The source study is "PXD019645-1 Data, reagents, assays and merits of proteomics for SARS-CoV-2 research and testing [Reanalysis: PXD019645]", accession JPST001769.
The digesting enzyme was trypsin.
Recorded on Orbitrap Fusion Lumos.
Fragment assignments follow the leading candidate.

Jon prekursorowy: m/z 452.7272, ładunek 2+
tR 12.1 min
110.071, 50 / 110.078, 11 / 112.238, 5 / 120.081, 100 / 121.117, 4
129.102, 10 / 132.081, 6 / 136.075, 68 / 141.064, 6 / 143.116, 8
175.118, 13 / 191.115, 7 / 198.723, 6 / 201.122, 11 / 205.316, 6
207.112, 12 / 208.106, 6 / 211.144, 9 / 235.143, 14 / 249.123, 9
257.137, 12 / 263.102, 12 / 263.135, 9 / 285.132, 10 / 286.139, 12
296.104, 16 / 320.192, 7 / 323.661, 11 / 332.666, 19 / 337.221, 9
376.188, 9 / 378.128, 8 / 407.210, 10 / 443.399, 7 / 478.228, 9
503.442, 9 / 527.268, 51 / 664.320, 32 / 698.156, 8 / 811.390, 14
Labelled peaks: -
Sequences that fit: unidentified
Observed mass: 903.440 Da